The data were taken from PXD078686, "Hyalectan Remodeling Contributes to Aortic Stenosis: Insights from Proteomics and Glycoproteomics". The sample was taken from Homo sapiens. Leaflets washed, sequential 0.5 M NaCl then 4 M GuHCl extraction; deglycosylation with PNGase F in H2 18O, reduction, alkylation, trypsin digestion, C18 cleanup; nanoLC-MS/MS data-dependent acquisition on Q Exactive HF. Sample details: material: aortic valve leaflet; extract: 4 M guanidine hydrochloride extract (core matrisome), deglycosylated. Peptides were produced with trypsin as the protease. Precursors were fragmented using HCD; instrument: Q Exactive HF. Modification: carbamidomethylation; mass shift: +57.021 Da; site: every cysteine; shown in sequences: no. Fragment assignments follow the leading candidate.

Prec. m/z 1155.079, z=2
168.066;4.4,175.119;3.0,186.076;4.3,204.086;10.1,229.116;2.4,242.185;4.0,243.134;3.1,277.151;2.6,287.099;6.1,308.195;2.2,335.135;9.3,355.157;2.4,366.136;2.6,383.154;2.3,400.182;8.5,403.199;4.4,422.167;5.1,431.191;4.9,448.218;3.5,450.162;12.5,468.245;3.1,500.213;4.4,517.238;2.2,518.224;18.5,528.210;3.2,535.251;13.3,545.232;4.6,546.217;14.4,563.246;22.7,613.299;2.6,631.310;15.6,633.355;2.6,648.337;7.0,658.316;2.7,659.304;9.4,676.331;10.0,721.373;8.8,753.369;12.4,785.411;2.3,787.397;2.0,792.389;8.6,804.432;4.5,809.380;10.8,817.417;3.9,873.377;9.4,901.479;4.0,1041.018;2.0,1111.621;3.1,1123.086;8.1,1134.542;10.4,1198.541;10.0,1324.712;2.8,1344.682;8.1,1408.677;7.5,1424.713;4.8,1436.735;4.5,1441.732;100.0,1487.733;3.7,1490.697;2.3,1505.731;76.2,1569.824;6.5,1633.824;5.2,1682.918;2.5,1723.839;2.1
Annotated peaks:
175.119: y1 +R
873.377: y6
1198.541: y9 +PLD
1408.677: y11 +PI
1505.731: y12 +P
753.369: y12^2
1633.824: y13 +K
817.417: y13^2
1041.018: y17^2
229.116: b2 +LD
400.182: b4 +GN
563.246: b5 +Y
676.331: b6 +L
804.432: b7 +K
901.479: b8 +P
1111.621: b10 +PI
809.380: y6-64
1134.542: y9-64
1344.682: y11-64
1441.732: y12-64
1487.733: y12-18
721.373: y12-64^2
1569.824: y13-64
1682.918: y14-64
383.154: b4-17
545.232: b5-18
546.217: b5-17
658.316: b6-18
659.304: b6-17
787.397: b7-17
535.251: a5
648.337: a6
1123.086: prec-64^2
287.099: int DGN
308.195: int PPI
335.135: int GNY
448.218: int GNYL
450.162: int DGNY
Candidate: LDGNYLKPPIPLDLMM(+15.99)CFR
Estimated probability: 55%
Runners-up: LDGNYLKPPIPLDLM(+15.99)MCFR, probability 45%
The doubt is over which residue is modified.
Protein match: Prolargin (PRELP, P51888); Residues: 357-375; Observed mass: 2308.143 Da